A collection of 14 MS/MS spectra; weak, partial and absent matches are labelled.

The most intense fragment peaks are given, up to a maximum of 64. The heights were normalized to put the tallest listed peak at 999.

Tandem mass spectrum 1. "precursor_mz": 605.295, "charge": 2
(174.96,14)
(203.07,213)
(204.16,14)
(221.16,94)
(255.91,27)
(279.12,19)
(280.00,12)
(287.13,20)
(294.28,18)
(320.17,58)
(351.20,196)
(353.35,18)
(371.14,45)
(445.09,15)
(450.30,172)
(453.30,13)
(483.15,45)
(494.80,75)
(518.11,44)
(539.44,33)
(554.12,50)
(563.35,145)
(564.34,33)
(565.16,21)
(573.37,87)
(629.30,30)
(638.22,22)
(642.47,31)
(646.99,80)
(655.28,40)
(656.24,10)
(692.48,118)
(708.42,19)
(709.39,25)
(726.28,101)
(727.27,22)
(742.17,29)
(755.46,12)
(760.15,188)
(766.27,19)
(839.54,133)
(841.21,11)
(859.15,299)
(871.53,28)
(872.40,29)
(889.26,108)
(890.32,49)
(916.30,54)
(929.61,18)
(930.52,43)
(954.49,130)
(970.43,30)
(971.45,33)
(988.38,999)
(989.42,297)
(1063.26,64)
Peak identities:
351.20  y3 +GM(+15.99)K
450.30  y4 +V
563.35  y5 +I
692.48  y6 +E
839.54  y7 +F
954.49  y8 +D
371.14  b3 +(+27.99)-NID
518.11  b4 +F
760.15  b6 +EI
859.15  b7 +V
916.30  b8 +G
629.30  b5-H2O
564.34  y5 isotope
ID: (+27.99)-NIDFEIVGM(+15.99)K
Confidence: 0.90
Other candidates: none
Molecular formula: C53H84N12O18S
Taxon: Bacillus subtilis
Measured neutral mass: 1208.575 Da

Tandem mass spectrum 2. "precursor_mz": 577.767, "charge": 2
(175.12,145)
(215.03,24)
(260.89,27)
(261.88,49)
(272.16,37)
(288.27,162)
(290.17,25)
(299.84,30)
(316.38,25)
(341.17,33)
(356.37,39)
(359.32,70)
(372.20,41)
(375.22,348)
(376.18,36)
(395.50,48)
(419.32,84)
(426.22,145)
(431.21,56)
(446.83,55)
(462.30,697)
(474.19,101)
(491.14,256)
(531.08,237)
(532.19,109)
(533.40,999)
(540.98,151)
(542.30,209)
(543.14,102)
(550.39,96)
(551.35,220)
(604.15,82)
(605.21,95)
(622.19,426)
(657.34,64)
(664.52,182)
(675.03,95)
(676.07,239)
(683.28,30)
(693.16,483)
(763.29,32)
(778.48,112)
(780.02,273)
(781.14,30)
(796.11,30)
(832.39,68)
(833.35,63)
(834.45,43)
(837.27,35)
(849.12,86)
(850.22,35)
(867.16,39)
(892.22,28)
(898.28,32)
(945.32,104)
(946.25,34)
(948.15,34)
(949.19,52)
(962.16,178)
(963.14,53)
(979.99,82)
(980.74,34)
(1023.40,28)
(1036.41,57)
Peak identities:
175.12  y1 +R
288.27  y2 +L
375.22  y3 +S
462.30  y4 +S
533.40  y5 +A
664.52  y6 +M
778.48  y7 +N
446.83  y8++ +N
491.14  b4
622.19  b5 +M
693.16  b6 +A
867.16  b8 +SS
359.32  b3-H2O
474.19  b4-NH3
604.15  b5-H2O
605.21  b5-NH3
763.29  b7-NH3
376.18  y3 isotope
ID: (+27.99)-SFNNMASSLR
Confidence: 0.90
Other candidates: none
Molecular formula: C47H75N15O17S
Taxon: Bacillus subtilis
Measured neutral mass: 1153.519 Da

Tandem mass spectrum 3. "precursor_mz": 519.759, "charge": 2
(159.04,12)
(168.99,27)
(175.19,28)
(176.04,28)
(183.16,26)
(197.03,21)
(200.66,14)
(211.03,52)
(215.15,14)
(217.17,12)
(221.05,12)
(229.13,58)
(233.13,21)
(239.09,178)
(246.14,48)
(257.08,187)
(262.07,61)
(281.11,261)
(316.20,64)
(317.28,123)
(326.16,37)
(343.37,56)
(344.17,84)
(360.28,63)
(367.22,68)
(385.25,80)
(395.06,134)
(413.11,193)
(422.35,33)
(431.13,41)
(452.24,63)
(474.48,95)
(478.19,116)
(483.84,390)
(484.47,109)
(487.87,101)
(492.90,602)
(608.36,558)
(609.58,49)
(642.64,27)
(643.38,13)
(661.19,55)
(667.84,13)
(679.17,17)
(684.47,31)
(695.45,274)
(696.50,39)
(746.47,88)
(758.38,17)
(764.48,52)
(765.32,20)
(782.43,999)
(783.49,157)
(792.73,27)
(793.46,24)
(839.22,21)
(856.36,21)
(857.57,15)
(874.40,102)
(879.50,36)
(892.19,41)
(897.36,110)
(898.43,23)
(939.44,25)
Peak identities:
246.14  y2 +VK
360.28  y3 +N
608.36  y5 +TF
695.45  y6 +S
782.43  y7 +S
897.36  y8 +D
257.08  b2 +(+42.01)-VD
344.17  b3 +S
431.13  b4 +S
793.46  b7 +TFN
764.48  y7-H2O
879.50  y8-H2O
239.09  b2-H2O
326.16  b3-H2O
413.11  b4-H2O
874.40  b8-H2O
316.20  a3
696.50  y6 isotope
783.49  y7 isotope
898.43  y8 isotope
ID: (+42.01)-VDSSTFNVK
Confidence: 0.85
Other candidates: none
Molecular formula: C45H71N11O17
Taxon: Bacillus subtilis
Measured neutral mass: 1037.503 Da

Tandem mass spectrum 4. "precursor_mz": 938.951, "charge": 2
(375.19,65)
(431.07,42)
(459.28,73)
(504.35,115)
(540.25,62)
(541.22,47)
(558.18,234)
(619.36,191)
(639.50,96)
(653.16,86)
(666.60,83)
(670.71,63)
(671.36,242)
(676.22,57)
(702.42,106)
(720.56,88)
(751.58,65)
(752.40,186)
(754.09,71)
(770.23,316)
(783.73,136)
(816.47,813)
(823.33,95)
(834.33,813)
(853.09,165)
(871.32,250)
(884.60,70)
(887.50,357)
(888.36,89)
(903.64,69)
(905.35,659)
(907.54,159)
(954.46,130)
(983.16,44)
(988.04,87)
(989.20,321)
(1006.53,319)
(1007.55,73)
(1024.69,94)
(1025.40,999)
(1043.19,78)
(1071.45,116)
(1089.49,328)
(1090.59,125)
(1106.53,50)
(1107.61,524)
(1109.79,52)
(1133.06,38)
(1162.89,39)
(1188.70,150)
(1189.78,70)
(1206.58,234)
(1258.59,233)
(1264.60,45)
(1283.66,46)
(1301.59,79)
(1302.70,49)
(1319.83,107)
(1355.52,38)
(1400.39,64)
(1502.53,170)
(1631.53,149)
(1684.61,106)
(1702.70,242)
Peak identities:
375.19  y3 +EAR
504.35  y4 +E
619.36  y5 +D
720.56  y6 +T
834.33  y7 +N
905.35  y8 +A
1006.53  y9 +T
1107.61  y10 +T
1206.58  y11 +V
1319.83  y12 +I
459.28  b4
558.18  b5 +V
671.36  b6 +I
770.23  b7 +V
871.32  b8 +T
1258.59  b12
1502.53  b14 +DE
1631.53  b15 +E
1702.70  b16 +A
1301.59  y12-H2O
540.25  b5-H2O
653.16  b6-H2O
752.40  b7-H2O
954.46  b9-H2O
1025.40  b10-H2O
1355.52  b13-H2O
1684.61  b16-H2O
431.07  a4
1007.55  y9 isotope
ID: (+26.02)-GM(+15.99)DIVIVTTANTDEEAR
Confidence: 0.75
Other candidates: none
Measured neutral mass: 1875.887 Da

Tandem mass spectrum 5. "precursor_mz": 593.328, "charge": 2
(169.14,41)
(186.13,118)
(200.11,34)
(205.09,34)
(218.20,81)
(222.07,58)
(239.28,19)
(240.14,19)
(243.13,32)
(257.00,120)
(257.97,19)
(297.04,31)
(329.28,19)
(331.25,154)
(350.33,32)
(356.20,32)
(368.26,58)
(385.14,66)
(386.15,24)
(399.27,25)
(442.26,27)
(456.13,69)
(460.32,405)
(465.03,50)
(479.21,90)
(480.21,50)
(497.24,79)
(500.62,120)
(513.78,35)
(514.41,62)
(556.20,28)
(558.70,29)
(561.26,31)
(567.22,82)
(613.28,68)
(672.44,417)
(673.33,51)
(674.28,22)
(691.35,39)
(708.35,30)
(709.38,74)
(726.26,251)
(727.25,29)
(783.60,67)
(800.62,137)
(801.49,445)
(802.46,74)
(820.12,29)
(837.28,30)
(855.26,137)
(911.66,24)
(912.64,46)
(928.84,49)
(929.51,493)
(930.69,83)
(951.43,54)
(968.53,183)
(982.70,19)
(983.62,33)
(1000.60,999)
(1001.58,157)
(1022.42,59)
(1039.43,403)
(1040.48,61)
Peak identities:
218.20  y2 +AK
331.25  y3 +L
460.32  y4 +E
672.44  y6 +VI
801.49  y7 +Q(+0.98)
929.51  y8 +Q
1000.60  y9 +A
500.62  y9++
186.13  b2 +GQ
257.00  b3 +A
385.14  b4 +Q
613.28  b6 +Q(+0.98)V
726.26  b7 +I
968.53  b9 +EL
1039.43  b10 +A
200.11  y2-H2O
442.26  y4-H2O
983.62  y9-NH3
169.14  b2-NH3
240.14  b3-NH3
368.26  b4-NH3
497.24  b5-NH3
708.35  b7-H2O
709.38  b7-NH3
951.43  b9-NH3
386.15  b4 isotope
673.33  y6 isotope
727.25  b7 isotope
802.46  y7 isotope
930.69  y8 isotope
1001.58  y9 isotope
1040.48  b10 isotope
ID: GQAQQ(+0.98)VIELAK
Confidence: 0.90
Other candidates: GQAQ(+0.98)QVIELAK (0.10)
Localization is not certain.
Molecular formula: C51H88N14O18
Taxon: Bacillus subtilis
Measured neutral mass: 1184.641 Da

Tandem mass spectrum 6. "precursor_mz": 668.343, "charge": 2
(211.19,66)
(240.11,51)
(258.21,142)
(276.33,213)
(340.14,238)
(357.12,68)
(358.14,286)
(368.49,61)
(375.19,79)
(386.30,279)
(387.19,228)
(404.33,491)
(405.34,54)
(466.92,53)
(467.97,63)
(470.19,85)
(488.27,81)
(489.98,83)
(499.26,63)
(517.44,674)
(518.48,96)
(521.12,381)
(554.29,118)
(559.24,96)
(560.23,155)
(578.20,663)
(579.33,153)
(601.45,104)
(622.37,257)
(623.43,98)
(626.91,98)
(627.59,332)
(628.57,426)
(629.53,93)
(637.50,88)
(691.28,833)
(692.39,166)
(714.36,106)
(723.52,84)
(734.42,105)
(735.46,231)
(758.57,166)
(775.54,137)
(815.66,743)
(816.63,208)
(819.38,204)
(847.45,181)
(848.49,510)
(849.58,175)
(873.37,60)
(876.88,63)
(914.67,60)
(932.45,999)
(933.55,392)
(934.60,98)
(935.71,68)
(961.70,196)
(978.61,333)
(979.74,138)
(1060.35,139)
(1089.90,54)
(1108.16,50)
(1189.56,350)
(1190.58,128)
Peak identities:
276.33  y2 +EK
404.33  y3 +Q
517.44  y4 +L
758.57  y6 +LQ
815.66  y7 +G
978.61  y8 +Y
489.98  y8++
554.29  y9++ +E
358.14  b3 +(+27.99)-LSE
521.12  b4 +Y
578.20  b5 +G
691.28  b6 +L
819.38  b7 +Q
932.45  b8 +L
1060.35  b9 +Q
1189.56  b10 +E
258.21  y2-H2O
499.26  y4-H2O
211.19  b2-H2O
340.14  b3-H2O
560.23  b5-H2O
405.34  y3 isotope
518.48  y4 isotope
579.33  b5 isotope
692.39  b6 isotope
816.63  y7 isotope
933.55  b8 isotope
979.74  y8 isotope
1190.58  b10 isotope
ID: (+27.99)-LSEYGLQLQEK
Confidence: 0.90
Other candidates: none
Molecular formula: C59H94N14O21
Taxon: Bacillus subtilis
Measured neutral mass: 1334.671 Da

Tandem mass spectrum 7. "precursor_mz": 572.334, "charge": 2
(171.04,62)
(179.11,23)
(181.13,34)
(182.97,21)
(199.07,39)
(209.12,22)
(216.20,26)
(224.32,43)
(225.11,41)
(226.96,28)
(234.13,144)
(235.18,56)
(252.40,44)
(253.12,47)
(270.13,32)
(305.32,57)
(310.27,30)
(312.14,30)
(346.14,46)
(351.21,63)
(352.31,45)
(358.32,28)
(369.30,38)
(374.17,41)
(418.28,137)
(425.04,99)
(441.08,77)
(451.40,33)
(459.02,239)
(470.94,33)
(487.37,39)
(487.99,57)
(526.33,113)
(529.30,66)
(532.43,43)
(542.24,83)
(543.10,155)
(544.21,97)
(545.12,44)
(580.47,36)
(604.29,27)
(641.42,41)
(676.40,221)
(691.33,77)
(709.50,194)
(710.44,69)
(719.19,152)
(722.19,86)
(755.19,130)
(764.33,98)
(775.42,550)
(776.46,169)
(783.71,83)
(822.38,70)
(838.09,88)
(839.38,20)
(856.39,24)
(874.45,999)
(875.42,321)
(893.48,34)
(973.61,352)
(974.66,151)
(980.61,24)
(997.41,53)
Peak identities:
234.13  y2 +SK
305.32  y3 +A
418.28  y4 +I
676.40  y6 +EE
775.42  y7 +V
874.45  y8 +V
973.61  y9 +V
487.37  y9++
171.04  b1 +(+42.01)-K
270.13  b2 +V
369.30  b3 +V
839.38  b7
216.20  y2-H2O
529.30  y5-H2O
856.39  y8-H2O
253.12  b2-NH3
351.21  b3-H2O
451.40  b4-NH3
822.38  b7-NH3
893.48  b8-NH3
980.61  b9-NH3
776.46  y7 isotope
875.42  y8 isotope
974.66  y9 isotope
ID: (+42.01)-KVVVEEIASK
Confidence: 0.90
Other candidates: none
Molecular formula: C51H90N12O17
Taxon: Bacillus subtilis
Measured neutral mass: 1142.653 Da

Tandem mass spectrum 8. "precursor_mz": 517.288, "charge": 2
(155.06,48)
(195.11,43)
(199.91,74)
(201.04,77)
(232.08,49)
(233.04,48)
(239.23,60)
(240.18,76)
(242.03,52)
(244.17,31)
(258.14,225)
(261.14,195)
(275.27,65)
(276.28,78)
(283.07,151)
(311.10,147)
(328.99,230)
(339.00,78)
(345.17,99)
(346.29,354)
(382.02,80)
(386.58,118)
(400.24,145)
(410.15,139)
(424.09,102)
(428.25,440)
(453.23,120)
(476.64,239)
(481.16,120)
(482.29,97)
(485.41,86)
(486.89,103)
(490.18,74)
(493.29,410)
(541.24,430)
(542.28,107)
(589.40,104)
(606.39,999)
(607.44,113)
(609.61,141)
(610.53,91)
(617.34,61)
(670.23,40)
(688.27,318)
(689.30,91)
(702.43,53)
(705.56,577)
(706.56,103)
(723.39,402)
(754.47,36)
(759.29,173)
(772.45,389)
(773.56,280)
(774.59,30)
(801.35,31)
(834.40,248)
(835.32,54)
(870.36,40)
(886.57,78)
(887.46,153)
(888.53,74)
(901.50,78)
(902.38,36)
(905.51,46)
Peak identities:
275.27  y2 +QK
346.29  y3 +A
493.29  y4 +F
606.39  y5 +I
705.56  y6 +V
834.40  y7 +Q(+0.98)
905.51  y8 +A
453.23  y8++
199.91  b3 +AGA
328.99  b4 +Q(+0.98)
428.25  b5 +V
541.24  b6 +I
688.27  b7 +F
759.29  b8 +A
887.46  b9 +Q
258.14  y2-NH3
589.40  y5-NH3
311.10  b4-H2O
410.15  b5-H2O
670.23  b7-H2O
870.36  b9-NH3
400.24  a5
542.28  b6 isotope
607.44  y5 isotope
689.30  b7 isotope
706.56  y6 isotope
835.32  y7 isotope
ID: AGAQ(+0.98)VIFAQK
Confidence: 0.99
Other candidates: none
Molecular formula: C47H76N12O14
Taxon: Bacillus subtilis
Measured neutral mass: 1032.561 Da

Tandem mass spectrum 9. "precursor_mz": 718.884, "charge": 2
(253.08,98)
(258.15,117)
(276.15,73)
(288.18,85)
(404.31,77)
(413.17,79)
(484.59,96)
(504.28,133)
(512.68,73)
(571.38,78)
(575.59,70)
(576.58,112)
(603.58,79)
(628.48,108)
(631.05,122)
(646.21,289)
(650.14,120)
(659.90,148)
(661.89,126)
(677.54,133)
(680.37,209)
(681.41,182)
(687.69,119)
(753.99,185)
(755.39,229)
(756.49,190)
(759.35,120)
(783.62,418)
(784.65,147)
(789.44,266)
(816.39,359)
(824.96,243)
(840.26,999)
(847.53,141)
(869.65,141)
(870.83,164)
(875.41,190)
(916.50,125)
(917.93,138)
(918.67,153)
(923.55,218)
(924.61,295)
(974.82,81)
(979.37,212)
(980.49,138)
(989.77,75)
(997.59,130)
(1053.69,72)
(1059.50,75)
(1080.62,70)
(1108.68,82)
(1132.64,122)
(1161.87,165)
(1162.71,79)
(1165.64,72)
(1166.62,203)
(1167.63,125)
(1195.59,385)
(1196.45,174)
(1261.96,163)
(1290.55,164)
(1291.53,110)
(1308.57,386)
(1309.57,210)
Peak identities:
276.15  y2 +EK
404.31  y3 +Q
646.21  y5 +Q(+0.98)L
759.35  y6 +L
816.39  y7 +G
979.37  y8 +Y
1195.59  y10 +SE
1308.57  y11 +L
1290.55  b11
980.49  y8 isotope
1196.45  y10 isotope
1309.57  y11 isotope
ID: KLSEYGLQ(+0.98)LQEK
Confidence: 0.65
Other candidates: KLSEYGLQLQ(+0.98)EK (0.30)
Localization is not certain.
Taxon: Bacillus subtilis
Measured neutral mass: 1435.753 Da

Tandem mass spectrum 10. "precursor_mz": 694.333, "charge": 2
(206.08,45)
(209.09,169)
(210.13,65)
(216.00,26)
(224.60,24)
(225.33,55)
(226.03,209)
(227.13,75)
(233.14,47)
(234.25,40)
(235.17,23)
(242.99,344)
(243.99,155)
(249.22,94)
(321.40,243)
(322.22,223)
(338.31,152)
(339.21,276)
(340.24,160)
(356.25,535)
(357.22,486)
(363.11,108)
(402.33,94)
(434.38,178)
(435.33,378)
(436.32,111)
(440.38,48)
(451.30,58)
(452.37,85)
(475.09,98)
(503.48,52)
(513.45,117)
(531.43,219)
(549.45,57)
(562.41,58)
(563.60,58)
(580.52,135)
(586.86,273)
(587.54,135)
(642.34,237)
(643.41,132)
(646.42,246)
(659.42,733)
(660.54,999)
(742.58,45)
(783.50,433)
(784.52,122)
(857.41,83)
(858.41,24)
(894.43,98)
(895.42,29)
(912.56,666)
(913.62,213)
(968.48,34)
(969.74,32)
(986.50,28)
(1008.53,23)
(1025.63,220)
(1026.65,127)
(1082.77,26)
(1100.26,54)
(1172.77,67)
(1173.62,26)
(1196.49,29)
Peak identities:
402.33  y3 +INR
531.43  y4 +E
646.42  y5 +N(+0.98)
783.50  y6 +H
912.56  y7 +E
1025.63  y8 +I
1172.77  y9 +F
586.86  y9++
742.58  b6
857.41  b7 +N(+0.98)
986.50  b8 +E
894.43  y7-H2O
1008.53  y8-NH3
968.48  b8-H2O
513.45  y8++ or y4-H2O
784.52  y6 isotope
858.41  b7 isotope
913.62  y7 isotope
1026.65  y8 isotope
1173.62  y9 isotope
ID: NTFIEHN(+0.98)EINR
Confidence: 0.99
Other candidates: none
Molecular formula: C59H90N18O21
Taxon: Bacillus subtilis
Measured neutral mass: 1386.651 Da

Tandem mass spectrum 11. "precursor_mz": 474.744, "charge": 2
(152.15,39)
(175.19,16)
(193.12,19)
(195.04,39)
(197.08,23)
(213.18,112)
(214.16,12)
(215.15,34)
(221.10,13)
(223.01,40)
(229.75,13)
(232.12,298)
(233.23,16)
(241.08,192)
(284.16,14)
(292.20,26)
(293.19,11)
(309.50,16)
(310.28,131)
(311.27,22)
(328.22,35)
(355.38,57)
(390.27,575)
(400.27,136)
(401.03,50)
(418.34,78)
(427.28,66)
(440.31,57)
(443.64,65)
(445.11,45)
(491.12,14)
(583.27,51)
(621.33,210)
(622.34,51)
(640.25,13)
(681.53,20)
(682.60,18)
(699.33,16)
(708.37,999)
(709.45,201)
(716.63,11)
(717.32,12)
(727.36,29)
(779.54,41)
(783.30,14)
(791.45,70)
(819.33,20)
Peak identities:
175.19  y1 +R
232.12  y2 +G
621.33  y5 +YPE
708.37  y6 +S
241.08  b2 +(+26.02)-LT
328.22  b3 +S
717.32  b6 +YPE
215.15  y2-NH3
440.31  y4-H2O
791.45  y7-H2O
310.28  b3-H2O
213.18  a2
622.34  y5 isotope
709.45  y6 isotope
ID: (+26.02)-LTSYPEGR
Confidence: 0.80
Other candidates: none
Measured neutral mass: 947.473 Da

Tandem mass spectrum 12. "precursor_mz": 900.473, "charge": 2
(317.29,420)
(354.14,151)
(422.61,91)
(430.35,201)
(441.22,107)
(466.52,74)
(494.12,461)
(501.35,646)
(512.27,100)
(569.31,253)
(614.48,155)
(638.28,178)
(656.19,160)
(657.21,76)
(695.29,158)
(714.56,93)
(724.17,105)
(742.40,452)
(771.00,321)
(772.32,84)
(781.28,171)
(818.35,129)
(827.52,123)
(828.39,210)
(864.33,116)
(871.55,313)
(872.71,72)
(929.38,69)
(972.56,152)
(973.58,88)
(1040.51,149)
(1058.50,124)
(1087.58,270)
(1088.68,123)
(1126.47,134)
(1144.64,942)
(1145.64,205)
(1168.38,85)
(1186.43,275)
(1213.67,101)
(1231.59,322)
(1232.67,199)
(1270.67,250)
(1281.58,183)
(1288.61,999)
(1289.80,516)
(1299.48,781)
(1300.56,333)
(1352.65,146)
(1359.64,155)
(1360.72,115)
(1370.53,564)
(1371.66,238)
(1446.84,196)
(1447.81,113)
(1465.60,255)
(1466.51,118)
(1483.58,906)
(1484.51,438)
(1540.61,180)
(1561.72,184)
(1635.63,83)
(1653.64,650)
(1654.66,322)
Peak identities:
317.29  y3 +GIK
430.35  y4 +L
501.35  y5 +A
614.48  y6 +I
742.40  y7 +Q
871.55  y8 +E
972.56  y9 +T
1087.58  y10 +D
1144.64  y11 +G
1231.59  y12 +S
1288.61  y13 +G
1359.64  y14 +A
1446.84  y15 +S
1561.72  y16 +D
781.28  y16++
354.14  b3 +(+26.02)-VLD
441.22  b4 +S
512.27  b5 +A
569.31  b6 +G
656.19  b7 +S
828.39  b9 +GD
929.38  b10 +T
1058.50  b11 +E
1186.43  b12 +Q
1299.48  b13 +I
1370.53  b14 +A
1483.58  b15 +L
1540.61  b16 +G
1653.64  b17 +I
1126.47  y11-H2O
1213.67  y12-H2O
1270.67  y13-H2O
494.12  b5-H2O
638.28  b7-H2O
695.29  b8-H2O
1040.51  b11-H2O
1168.38  b12-H2O
1281.58  b13-H2O
1352.65  b14-H2O
1465.60  b15-H2O
1635.63  b17-H2O
657.21  b7 isotope
872.71  y8 isotope
973.58  y9 isotope
1088.68  y10 isotope
1145.64  y11 isotope
1232.67  y12 isotope
1289.80  y13 isotope
1300.56  b13 isotope
1360.72  y14 isotope
1371.66  b14 isotope
1447.81  y15 isotope
1466.51  b15-H2O isotope
1484.51  b15 isotope
1654.66  b17 isotope
ID: (+26.02)-VLDSAGSGDTEQIALGIK
Confidence: 0.90
Other candidates: none
Taxon: Bacillus subtilis
Measured neutral mass: 1798.931 Da

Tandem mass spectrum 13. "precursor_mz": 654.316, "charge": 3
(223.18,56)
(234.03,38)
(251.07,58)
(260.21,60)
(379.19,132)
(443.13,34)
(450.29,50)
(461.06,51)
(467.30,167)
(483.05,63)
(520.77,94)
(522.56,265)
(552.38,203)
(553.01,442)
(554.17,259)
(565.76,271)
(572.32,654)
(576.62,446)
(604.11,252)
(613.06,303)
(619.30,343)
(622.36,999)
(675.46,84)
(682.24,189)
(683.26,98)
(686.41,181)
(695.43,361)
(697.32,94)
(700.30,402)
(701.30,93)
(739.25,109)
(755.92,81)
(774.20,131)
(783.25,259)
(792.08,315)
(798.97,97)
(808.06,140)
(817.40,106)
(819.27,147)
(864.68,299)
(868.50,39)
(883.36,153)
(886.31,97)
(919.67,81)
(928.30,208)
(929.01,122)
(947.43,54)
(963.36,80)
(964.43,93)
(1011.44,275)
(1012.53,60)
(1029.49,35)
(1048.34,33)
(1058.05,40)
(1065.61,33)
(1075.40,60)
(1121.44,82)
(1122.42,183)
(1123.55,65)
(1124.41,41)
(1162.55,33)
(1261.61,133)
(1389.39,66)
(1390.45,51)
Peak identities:
234.03  y2 +QS
572.32  y5 +PQL
700.30  y6 +Q
886.31  y8 +SV
251.07  b2 +SY
379.19  b3 +Q
604.11  b5 +PQ
819.27  b7 +SQ
947.43  b8 +Q
1075.40  b9 +Q
1162.55  b10 +S
1261.61  b11 +V
1389.39  b12 +Q
695.43  b12++
808.06  b14++ +PQ
864.68  b15++ +L
928.30  b16++ +Q
682.24  y6-H2O
868.50  y8-H2O
622.36  b11-H2O++
686.41  b12-H2O++
798.97  b14-H2O++
919.67  b16-H2O++
223.18  a2
683.26  y6-H2O isotope
701.30  y6 isotope
1390.45  b12 isotope
ID: SYQPQSQQQSVQPQLQS
Confidence: 0.99
Other candidates: none
Molecular formula: C82H129N25O31
Taxon: Bacillus subtilis
Measured neutral mass: 1959.926 Da

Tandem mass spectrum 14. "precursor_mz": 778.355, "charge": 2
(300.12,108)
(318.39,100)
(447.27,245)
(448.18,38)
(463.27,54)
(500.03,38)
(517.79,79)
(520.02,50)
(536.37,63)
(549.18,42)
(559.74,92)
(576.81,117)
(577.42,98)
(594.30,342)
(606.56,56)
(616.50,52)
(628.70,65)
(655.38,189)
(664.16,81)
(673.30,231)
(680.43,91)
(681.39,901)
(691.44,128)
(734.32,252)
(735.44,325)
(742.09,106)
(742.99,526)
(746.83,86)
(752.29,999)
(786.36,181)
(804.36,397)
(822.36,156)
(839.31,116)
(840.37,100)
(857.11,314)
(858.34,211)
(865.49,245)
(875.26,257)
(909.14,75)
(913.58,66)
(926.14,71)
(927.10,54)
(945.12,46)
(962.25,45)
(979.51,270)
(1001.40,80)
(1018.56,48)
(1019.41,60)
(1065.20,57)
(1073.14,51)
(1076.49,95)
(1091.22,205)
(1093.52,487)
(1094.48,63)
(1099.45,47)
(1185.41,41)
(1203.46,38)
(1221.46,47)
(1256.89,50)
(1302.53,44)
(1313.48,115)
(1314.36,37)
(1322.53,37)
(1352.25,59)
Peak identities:
318.39  y3 +NGK
447.27  y4 +E
594.30  y5 +F
681.39  y6 +S
752.29  y7 +A
865.49  y8 +I
979.51  y9 +N
1093.52  y10 +N
1313.48  y12 +GY
300.12  b3 +(+42.01)-EAG
463.27  b4 +Y
691.44  b6 +NN
804.36  b7 +I
875.26  b8 +A
734.32  y7-H2O
1076.49  y10-NH3
673.30  b6-H2O
786.36  b7-H2O
1221.46  b11-NH3
549.18  a5
448.18  y4 isotope
1094.48  y10 isotope
1314.36  y12 isotope
ID: (+42.01)-EAGYNNIASFENGK
Confidence: 0.90
Other candidates: none
Molecular formula: C67H98N18O25
Taxon: Bacillus subtilis
Measured neutral mass: 1554.695 Da

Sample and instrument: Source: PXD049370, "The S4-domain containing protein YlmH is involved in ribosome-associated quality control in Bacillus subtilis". The origin of the sample is Bacillus subtilis subsp. subtilis str. 168. Proteins were digested with trypsin. Run on Q Exactive Plus. The fragment scans are low resolution (about ±0.5 m/z).